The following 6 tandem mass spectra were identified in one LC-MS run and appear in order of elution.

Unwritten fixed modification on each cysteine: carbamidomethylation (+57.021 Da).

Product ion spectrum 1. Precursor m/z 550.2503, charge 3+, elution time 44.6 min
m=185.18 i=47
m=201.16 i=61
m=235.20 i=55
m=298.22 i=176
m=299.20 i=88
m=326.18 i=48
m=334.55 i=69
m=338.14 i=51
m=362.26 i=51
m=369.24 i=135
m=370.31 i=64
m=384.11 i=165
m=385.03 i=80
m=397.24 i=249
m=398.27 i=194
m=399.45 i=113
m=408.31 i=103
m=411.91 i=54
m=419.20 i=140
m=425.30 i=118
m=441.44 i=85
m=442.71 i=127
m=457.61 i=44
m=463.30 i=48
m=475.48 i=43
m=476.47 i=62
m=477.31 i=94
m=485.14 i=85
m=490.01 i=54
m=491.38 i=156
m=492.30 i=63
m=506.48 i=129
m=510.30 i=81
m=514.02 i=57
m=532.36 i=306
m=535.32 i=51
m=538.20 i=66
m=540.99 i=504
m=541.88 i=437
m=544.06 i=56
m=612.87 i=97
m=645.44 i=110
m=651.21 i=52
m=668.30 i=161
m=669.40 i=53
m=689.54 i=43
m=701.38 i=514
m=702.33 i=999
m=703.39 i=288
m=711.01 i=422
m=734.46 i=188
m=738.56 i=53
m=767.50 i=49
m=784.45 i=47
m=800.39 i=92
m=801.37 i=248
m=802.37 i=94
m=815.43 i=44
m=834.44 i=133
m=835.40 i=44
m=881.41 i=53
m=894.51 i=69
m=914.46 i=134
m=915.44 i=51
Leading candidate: DINDHAPAFN(deam)QSRY
Reliability: 0.95
Other contenders: DINDHAPAFNQ(deam)SRY, 0.05
Modifications: deamidation on N10
Theoretical neutral mass: 1647.7277 Da
Error: +0.8 ppm
Explained peaks for the leading candidate: 201.16 -> a(2) | 298.22 -> b(5) 2+ | 326.18 -> b(3)-NH3 | 338.14 -> y(2) | 408.31 -> y(6) 2+ or y(3)-NH3 | 425.30 -> y(3) | 491.38 -> b(9) 2+ | 535.32 -> y(4)-H2O | 612.87 -> b(11) 2+ | 668.30 -> y(5) | 669.40 -> y(5) M+1 | 711.01 -> y(12) 2+ | 734.46 -> b(13) 2+ | 767.50 -> y(13) 2+ | 815.43 -> y(6) | 834.44 -> b(8) | 835.40 -> b(8) M+1

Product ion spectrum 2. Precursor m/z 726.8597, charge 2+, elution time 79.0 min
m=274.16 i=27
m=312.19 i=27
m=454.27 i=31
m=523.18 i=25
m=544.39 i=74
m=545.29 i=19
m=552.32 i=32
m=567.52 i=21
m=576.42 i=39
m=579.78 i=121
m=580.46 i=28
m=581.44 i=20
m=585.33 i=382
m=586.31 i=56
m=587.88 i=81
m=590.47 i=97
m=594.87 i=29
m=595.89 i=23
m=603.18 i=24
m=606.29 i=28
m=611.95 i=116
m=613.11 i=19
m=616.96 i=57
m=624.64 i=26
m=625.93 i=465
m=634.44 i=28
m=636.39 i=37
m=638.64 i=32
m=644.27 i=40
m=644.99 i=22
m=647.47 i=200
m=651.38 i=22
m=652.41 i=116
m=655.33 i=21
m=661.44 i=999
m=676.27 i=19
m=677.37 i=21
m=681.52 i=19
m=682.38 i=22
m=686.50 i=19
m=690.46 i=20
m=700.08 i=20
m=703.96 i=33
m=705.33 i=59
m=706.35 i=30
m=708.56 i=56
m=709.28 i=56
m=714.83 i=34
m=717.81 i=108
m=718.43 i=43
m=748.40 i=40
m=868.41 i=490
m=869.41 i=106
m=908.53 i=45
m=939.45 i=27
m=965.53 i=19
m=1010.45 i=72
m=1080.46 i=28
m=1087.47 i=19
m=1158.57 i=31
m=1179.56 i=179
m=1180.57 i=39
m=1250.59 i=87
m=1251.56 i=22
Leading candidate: FN(deam)ASGRAYPDVAAL
Reliability: 0.95
Modifications: deamidation on N2
Theoretical neutral mass: 1451.7045 Da
Error: +0.2 ppm
Explained peaks: 274.16 -> y(3) | 585.33 -> y(6) | 586.31 -> y(6) M+1 | 590.47 -> b(11) 2+ | 606.29 -> a(6) | 625.93 -> b(12) 2+ | 634.44 -> b(6) | 652.41 -> b(13)-H2O 2+ | 661.44 -> b(13) 2+ | 677.37 -> a(7) | 705.33 -> b(7) | 706.35 -> b(7) M+1 | 717.81 -> precursor-H2O 2+ | 748.40 -> y(7) | 868.41 -> b(8) | 869.41 -> b(8) M+1 | 965.53 -> b(9) | 1080.46 -> b(10) | 1179.56 -> b(11) | 1180.57 -> b(11) M+1 | 1250.59 -> b(12) | 1251.56 -> b(12) M+1

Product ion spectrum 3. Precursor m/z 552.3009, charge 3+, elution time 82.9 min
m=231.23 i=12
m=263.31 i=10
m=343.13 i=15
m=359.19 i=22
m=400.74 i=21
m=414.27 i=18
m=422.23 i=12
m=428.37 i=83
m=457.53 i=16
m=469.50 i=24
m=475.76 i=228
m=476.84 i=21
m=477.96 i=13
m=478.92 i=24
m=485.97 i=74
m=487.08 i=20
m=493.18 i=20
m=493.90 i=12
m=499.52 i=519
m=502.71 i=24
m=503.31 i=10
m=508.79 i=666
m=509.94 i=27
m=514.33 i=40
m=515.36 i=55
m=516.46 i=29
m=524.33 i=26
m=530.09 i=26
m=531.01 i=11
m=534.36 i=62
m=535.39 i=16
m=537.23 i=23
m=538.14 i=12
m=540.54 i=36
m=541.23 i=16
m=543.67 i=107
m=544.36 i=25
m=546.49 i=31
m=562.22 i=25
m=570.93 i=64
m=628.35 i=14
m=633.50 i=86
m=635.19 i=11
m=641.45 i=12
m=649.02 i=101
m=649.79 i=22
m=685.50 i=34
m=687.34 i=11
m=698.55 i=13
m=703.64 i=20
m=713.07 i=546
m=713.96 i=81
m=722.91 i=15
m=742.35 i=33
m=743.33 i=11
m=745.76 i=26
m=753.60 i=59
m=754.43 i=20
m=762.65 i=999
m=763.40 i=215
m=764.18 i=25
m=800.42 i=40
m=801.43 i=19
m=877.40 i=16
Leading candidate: RQGVDADIN(deam)GLRQVL
Reliability: 0.98
Modifications: deamidation on N9
Theoretical neutral mass: 1653.8798 Da
Error: +0.6 ppm
Explained peaks: 359.19 -> y(3) | 400.74 -> y(7) 2+ | 428.37 -> b(8) 2+ | 475.76 -> b(13) 3+ | 485.97 -> b(9) 2+ | 508.79 -> b(14) 3+ | 514.33 -> b(10) 2+ | 515.36 -> y(4) | 570.93 -> b(11) 2+ | 649.02 -> b(12) 2+ | 685.50 -> y(6) | 713.07 -> b(13) 2+ | 742.35 -> b(7) | 743.33 -> b(7) M+1 | 762.65 -> b(14) 2+ | 800.42 -> y(7) | 801.43 -> y(7) M+1

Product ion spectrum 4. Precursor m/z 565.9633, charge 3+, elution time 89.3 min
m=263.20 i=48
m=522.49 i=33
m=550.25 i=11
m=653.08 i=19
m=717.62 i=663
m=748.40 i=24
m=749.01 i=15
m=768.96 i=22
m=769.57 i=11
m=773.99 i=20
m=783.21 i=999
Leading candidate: SLSGPREHIVDLEML
Reliability: 0.90
Modifications: none
Theoretical neutral mass: 1694.8662 Da
Error: +1.1 ppm
Explained peaks: 263.20 -> y(2) | 522.49 -> b(14) 3+ | 717.62 -> b(13) 2+ | 748.40 -> y(13) 2+ | 783.21 -> b(14) 2+

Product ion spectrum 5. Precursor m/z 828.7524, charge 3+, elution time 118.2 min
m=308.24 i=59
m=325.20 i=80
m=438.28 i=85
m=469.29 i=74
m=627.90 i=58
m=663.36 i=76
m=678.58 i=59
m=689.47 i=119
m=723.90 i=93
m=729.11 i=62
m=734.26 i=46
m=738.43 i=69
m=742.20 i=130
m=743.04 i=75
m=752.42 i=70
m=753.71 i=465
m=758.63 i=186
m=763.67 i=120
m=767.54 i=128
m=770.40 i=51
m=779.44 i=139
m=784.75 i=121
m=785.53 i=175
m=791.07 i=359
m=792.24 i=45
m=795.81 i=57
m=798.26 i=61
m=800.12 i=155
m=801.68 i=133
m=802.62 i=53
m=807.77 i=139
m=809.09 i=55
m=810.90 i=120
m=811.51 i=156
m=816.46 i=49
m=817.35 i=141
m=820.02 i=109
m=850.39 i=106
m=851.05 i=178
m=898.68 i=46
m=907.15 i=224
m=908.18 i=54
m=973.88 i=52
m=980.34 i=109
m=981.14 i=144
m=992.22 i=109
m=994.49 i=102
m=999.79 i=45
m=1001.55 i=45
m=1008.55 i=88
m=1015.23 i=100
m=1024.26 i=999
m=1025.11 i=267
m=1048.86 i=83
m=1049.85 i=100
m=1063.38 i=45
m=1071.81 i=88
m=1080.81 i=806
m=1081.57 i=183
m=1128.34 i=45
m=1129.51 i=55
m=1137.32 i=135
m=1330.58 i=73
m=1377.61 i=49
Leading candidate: NPILSM(ox)LTN(deam)QTGEAGRLSN(deam)ISHL
Reliability: 0.95
Modifications: oxidation on M6, deamidation on N9 and deamidation on N19
Theoretical neutral mass: 2483.2326 Da
Error: +1.1 ppm
Explained peaks: 308.24 -> b(3)-NH3 | 325.20 -> b(3) | 438.28 -> b(4) | 469.29 -> y(4) | 627.90 -> y(12) 2+ | 678.58 -> y(13) 2+ | 742.20 -> y(14) 2+ | 758.63 -> y(21) 3+ | 767.54 -> b(7)-H2O or y(7)-NH3 | 785.53 -> b(7) | 791.07 -> y(22) 3+ or y(15)-H2O 2+ | 800.12 -> y(15) 2+ | 850.39 -> y(16) 2+ | 907.15 -> y(17) 2+ | 1001.55 -> b(9) | 1008.55 -> b(19) 2+ | 1015.23 -> y(19)-H2O 2+ | 1024.26 -> y(19) 2+ | 1080.81 -> y(20) 2+ | 1129.51 -> b(10) | 1137.32 -> y(21) 2+

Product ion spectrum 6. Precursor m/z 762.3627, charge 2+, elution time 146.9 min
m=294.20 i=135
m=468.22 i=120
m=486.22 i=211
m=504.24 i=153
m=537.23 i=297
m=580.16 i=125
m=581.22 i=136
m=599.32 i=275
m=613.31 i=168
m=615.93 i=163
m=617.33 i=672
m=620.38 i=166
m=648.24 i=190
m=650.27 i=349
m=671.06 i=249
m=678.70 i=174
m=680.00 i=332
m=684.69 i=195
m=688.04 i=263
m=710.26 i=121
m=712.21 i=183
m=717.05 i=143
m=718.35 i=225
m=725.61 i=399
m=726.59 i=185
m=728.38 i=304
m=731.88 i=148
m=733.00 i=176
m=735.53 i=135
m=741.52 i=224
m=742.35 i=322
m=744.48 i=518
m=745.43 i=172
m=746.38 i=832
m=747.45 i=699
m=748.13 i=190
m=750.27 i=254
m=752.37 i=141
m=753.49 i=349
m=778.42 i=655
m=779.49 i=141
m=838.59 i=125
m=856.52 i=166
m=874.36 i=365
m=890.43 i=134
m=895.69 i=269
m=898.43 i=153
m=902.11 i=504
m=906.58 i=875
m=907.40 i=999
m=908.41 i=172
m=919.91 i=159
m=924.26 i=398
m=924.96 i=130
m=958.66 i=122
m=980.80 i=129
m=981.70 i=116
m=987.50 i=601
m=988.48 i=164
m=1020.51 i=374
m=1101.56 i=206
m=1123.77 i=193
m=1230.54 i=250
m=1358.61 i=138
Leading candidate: N(deam)TSSLLEQLNEQF
Reliability: 0.95
Modifications: deamidation on N1
Theoretical neutral mass: 1522.7151 Da
Error: -2.8 ppm
Explained peaks: 294.20 -> y(2) | 486.22 -> b(5)-H2O | 504.24 -> b(5) | 537.23 -> y(4) | 599.32 -> b(6)-H2O | 617.33 -> b(6) | 650.27 -> y(5) | 718.35 -> a(7) | 728.38 -> b(7)-H2O | 746.38 -> b(7) | 753.49 -> precursor-H2O 2+ | 778.42 -> y(6) | 779.49 -> y(6) M+1 | 874.36 -> b(8) | 890.43 -> y(7)-NH3 | 907.40 -> y(7) | 908.41 -> y(7) M+1 | 987.50 -> b(9) | 988.48 -> b(9) M+1 | 1020.51 -> y(8) | 1101.56 -> b(10) | 1230.54 -> b(11) | 1358.61 -> b(12)

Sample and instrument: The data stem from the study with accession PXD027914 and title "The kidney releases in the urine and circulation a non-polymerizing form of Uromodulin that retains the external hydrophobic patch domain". The sample under study is from Homo sapiens. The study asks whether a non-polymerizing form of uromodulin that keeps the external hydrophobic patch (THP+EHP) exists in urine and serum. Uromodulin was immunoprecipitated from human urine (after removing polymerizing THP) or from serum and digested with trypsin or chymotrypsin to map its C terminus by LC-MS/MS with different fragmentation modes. The digest was prepared with chymotrypsin. Fragment ions were generated by CID. Fragment m/z values are accurate only to about 0.5.